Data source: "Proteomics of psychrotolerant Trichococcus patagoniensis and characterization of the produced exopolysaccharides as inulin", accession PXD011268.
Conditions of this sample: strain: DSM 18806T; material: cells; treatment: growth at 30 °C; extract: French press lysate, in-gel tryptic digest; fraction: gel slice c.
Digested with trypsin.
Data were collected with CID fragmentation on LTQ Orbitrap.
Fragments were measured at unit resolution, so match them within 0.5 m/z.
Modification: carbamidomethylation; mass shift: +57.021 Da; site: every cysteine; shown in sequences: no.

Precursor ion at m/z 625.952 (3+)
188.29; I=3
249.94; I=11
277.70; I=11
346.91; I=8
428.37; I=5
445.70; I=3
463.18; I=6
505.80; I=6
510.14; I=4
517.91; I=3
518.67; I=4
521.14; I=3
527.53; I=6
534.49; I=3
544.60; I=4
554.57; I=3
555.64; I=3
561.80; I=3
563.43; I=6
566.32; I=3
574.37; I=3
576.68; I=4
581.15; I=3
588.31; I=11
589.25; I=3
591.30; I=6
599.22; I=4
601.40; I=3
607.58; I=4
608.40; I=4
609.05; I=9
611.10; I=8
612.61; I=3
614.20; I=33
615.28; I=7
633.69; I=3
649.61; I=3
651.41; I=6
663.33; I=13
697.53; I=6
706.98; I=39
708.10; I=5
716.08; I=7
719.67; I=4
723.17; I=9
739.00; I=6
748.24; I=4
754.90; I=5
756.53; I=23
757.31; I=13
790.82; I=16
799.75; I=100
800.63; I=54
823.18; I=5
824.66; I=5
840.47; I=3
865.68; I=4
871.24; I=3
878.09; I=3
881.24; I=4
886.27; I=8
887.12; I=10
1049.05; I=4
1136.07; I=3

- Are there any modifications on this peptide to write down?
  Reportable modification: yes; oxidation on M10.

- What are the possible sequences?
  NYSVSAEDRM(+15.99)EDKTSK [almost certain]

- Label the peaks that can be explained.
  y4 463.18
y8(2+) 505.80
y9(2+) 563.43
y11(2+) 663.33
y12(2+) 706.98
y13(2+) 756.53
y14(2+) 799.75
y15(3+) 588.31
y14-H2O(2+) 790.82
a2 249.94